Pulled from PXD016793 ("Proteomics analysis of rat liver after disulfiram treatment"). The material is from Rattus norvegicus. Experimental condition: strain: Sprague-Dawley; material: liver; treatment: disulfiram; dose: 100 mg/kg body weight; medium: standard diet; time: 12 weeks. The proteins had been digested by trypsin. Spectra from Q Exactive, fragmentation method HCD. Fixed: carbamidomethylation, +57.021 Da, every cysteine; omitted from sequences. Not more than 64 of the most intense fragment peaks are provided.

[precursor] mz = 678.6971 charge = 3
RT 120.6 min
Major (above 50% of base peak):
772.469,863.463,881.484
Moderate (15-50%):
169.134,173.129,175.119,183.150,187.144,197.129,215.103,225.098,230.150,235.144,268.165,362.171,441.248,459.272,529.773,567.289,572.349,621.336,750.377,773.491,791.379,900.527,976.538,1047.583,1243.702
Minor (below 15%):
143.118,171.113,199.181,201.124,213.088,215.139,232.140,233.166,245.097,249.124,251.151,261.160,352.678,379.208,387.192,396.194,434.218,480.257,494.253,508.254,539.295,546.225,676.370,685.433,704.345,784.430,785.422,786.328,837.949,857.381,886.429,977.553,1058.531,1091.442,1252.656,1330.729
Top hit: HSTQIHSPVAIIELEFGR
Est. probability: 99%
Theoretical neutral mass: 2033.0694 Da; Precursor error: +0.0 ppm; Share of listed intensity explained: 41%; Bond coverage: 13 of 17; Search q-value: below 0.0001; Order taken from the database: H1-S2, T3-I5, P8-V9
Peak annotations: 175.119 y1 | 232.140 y2 | 379.208 y3 | 508.254 y4 | 621.336 y5 | 750.377 y6 | 863.463 y7 | 976.538 y8 | 1047.583 y9 | 1243.702 y11 | 1330.729 y12 | 225.098 b2 | 567.289 b5 | 704.345 b6 | 352.678 b6++ | 791.379 b7 | 396.194 b7++ | 494.253 b9++ | 1058.531 b10 | 529.773 b10++ | 387.192 b7-H2O++ | 539.295 a5 | 268.165 int(PVA) | 480.257 int(TQIH)
Further peaks fit a co-eluting peptide: ITKFESAFLSHVVSQHQSLLGNIR (4+, m/z 678.62): 215.139 b2 | 572.349 y5 | 685.433 y6 | 772.469 y7 | 900.527 y8